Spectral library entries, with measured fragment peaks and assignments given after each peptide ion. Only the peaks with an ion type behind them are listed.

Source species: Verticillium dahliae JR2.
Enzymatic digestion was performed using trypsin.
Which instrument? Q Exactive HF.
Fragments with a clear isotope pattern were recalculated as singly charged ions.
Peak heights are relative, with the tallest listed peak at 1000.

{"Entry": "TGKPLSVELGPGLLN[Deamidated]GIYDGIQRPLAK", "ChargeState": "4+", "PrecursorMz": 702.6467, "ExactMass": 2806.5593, "msms": [[199.181, 102, "LL-CO internal"], [201.124, 34, "y2-NH3"], [211.145, 65, "PL internal"], [212.104, 164, "GPG internal"], [218.149, 97, "y2"], [227.176, 27, "LL internal"], [229.119, 29, "VE internal"], [268.166, 455, "LGP internal"], [286.141, 144, "LN[Deamidated]G internal"], [287.171, 59, "b3"], [316.151, 35, "SVE internal"], [325.187, 140, "LGPG internal"], [381.250, 110, "PGLL internal"], [399.225, 28, "VELG internal"], [406.728, 31, "b8²⁺"], [410.277, 153, "y4-H2O"], [428.289, 122, "y4"], [496.279, 101, "PGLLN[Deamidated] internal"], [526.288, 159, "PLSVE internal"], [553.299, 61, "PGLLN[Deamidated]G internal"], [566.329, 42, "b6-H2O"], [639.368, 73, "PLSVEL internal"], [683.415, 230, "b7"], [695.416, 29, "y6-NH3"], [712.445, 228, "y6"], [714.391, 54, "y13-H2O²⁺"], [770.923, 28, "y14-H2O²⁺"], [812.451, 645, "b8"], [882.555, 743, "y8"], [925.542, 132, "b9"], [964.547, 62, "b10-H2O"], [982.554, 278, "b10"], [997.579, 375, "y9"], [1136.623, 135, "b12"], [1160.640, 616, "y10"], [1273.725, 61, "y11"], [1330.751, 658, "y12"], [1445.775, 1000, "y13"], [1558.859, 570, "y14"], [1671.943, 65, "y15"], [1728.964, 174, "y16"], [1826.015, 511, "y17"], [1883.030, 166, "y18"]]}
Confidence: firm

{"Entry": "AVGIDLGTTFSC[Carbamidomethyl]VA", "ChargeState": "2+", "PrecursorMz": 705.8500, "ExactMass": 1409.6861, "msms": [[120.081, 1000, "imm. F"], [133.044, 325, "imm. C(cam)"], [143.118, 771, "a2"], [171.113, 466, "b2"], [189.123, 298, "y2"], [201.123, 58, "ID-CO internal"], [228.134, 370, "b3"], [229.117, 87, "ID internal"], [232.112, 245, "C[Carbamidomethyl]V-CO internal"], [248.070, 86, "SC[Carbamidomethyl] internal"], [260.106, 64, "C[Carbamidomethyl]V internal"], [286.140, 92, "GID internal"], [347.137, 55, "SC[Carbamidomethyl]V internal"], [349.155, 72, "y3"], [438.234, 52, "b5-H2O"], [456.245, 237, "b5"], [569.330, 112, "b6"], [709.382, 50, "b8-H2O"], [810.431, 288, "b9-H2O"], [828.439, 186, "b9"]]}
Confidence: firm